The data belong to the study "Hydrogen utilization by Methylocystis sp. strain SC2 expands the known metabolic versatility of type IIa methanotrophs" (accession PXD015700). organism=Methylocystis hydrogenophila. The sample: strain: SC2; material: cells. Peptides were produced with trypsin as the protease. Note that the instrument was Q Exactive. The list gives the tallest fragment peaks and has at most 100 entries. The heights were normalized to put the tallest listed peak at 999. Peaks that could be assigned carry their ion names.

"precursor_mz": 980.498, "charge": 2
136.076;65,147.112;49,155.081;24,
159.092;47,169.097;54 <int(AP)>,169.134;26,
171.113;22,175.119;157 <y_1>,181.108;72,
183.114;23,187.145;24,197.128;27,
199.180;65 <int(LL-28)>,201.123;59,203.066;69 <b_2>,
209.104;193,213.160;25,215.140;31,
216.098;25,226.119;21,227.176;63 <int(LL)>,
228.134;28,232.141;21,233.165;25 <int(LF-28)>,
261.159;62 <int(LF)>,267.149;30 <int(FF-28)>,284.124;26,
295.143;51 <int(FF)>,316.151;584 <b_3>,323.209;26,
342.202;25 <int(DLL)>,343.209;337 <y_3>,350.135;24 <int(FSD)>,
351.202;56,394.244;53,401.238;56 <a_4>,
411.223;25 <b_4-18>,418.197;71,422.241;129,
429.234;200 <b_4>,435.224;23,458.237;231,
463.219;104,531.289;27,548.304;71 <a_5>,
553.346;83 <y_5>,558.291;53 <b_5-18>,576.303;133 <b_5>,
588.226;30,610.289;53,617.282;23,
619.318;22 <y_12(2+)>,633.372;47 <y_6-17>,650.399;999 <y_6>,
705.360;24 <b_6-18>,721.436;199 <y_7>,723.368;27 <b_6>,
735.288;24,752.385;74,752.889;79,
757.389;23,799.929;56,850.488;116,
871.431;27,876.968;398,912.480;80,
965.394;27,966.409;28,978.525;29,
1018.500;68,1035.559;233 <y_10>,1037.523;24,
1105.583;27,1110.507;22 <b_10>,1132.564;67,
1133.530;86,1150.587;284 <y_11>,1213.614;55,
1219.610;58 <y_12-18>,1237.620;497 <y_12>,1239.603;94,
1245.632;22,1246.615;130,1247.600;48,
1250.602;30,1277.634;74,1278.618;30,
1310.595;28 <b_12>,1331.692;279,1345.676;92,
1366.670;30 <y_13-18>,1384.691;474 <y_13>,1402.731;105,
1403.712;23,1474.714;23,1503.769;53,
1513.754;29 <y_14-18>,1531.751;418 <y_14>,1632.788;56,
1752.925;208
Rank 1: SDLLFFSDGQEAPPLPAR
Posterior probability: 0.90
Molecular formula: C89H134N22O28
Precursor neutral mass: 1958.981 Da